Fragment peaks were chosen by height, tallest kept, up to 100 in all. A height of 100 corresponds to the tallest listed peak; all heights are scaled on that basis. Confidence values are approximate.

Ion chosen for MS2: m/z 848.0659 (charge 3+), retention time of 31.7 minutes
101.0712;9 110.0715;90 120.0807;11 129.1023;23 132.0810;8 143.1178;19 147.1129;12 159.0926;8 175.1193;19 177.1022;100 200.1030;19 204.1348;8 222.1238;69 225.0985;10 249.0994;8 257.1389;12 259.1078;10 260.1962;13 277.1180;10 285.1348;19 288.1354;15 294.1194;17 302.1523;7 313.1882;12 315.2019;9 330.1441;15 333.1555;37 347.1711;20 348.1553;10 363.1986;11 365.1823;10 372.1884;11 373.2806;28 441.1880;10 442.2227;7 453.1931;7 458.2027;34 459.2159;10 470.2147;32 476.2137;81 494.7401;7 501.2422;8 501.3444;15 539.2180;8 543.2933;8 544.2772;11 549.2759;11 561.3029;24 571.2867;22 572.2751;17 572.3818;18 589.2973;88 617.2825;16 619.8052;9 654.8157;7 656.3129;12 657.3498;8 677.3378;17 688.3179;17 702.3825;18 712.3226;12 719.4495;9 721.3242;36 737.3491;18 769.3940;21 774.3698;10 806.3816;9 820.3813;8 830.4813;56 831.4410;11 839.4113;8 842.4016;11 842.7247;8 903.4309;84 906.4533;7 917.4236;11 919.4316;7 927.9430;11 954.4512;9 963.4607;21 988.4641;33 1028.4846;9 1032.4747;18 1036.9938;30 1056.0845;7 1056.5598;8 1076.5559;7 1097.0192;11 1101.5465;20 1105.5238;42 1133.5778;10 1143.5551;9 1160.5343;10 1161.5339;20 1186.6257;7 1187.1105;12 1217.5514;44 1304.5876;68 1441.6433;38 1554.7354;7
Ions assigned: 101.0712 imm Q, 110.0715 imm H, 120.0807 imm F, 159.0926 imm W, 175.1193 y1+, 177.1022 a1+, 200.1030 QA internal, 225.0985 HS internal, 257.1389 HF-CO internal, 285.1348 HF internal, 288.1354 WT internal, 313.1882 QAI internal, 333.1555 b2+, 363.1986 y3+, 372.1884 ATQA internal, 442.2227 a3+, 453.1931 b3-NH3+, 459.2159 b7++, 470.2147 b3+, 494.7401 b8++, 549.2759 y4+, 617.2825 b4+, 619.8052 b10++, 654.8157 b11-NH3++, 677.3378 y5+, 688.3179 b5+, 712.3226 y12-H2O++, 721.3242 y12++, 737.3491 y19+++, 806.3816 y6+, 820.3813 b14++, 842.4016 precursor-NH3+++, 903.4309 y7+, 917.4236 b7+, 919.4316 y16-NH3++, 927.9430 y16++, 954.4512 y17-H2O++, 963.4607 y17++, 988.4641 b8+, 1028.4846 y18-NH3++, 1032.4747 y8+, 1036.9938 y18++, 1097.0192 y19-NH3++, 1101.5465 b9+, 1105.5238 y19++, 1160.5343 y9+, 1217.5514 y10+, 1304.5876 y11+, 1441.6433 y12+, 1554.7354 y13+
Interpretation: (cam)-FQHFATQAIHSGQEPEQWTSR
Reliability: low, 45%
Alternatives: FQH(cam)FATQAIHSGQEPEQWTSR, very low, 10%; other, low, 45%

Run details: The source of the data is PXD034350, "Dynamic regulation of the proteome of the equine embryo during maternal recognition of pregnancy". The sample was taken from Equus caballus. Embryo samples concentrated on 10K Amicon filters, short SDS-PAGE, in-gel reduction, alkylation, LysC and trypsin digestion; nano-LC on a 50 cm C18 EasySpray column coupled to a Q Exactive HF-X, data-dependent acquisition, MaxQuant analysis. Conditions of this sample: material: embryo (conceptus). For digestion, trypsin was used. MS2 fragmentation method: HCD.